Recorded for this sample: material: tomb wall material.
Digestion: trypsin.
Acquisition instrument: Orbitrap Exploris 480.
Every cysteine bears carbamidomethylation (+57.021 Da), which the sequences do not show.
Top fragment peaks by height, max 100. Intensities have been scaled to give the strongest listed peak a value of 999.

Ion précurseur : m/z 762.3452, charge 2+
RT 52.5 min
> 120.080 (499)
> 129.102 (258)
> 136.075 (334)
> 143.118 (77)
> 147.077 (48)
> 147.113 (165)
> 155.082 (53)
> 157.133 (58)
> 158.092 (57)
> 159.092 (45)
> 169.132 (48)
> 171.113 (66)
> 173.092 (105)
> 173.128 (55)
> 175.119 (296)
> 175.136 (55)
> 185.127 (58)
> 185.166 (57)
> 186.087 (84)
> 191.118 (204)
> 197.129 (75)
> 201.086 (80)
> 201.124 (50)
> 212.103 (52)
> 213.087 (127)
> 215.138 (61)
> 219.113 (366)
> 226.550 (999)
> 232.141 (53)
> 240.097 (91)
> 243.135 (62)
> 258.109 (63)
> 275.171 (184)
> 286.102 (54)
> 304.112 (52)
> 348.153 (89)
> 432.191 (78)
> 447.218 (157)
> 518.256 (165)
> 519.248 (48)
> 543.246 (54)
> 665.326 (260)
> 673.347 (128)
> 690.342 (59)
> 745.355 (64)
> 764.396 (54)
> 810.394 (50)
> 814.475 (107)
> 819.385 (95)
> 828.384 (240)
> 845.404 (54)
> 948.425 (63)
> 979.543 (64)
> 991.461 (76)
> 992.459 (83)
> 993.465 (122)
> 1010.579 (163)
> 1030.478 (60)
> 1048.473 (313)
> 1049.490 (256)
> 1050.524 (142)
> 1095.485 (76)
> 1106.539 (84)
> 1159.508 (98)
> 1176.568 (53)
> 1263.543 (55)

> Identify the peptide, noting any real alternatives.
1) FAEQGYFFSGDGAK	99%

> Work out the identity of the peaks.
- 120.080: immonium F
- 219.113: b2
- 136.075: immonium Y
- 1048.473: y10
- 129.102: y1-H2O
- 828.384: y8
- 191.118: a2
- 275.171: y3
- 147.113: y1
- 447.218: y5
- 1159.508: y11-NH3
- 348.153: b3
- 992.459: y9 isotope
- 991.461: y9
- 201.124: y2-NH3

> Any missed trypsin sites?
Zero.

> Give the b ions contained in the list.
b2 and b3.

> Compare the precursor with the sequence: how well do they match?
With a calculated m/z of 762.3437, the error comes to +2.0 ppm.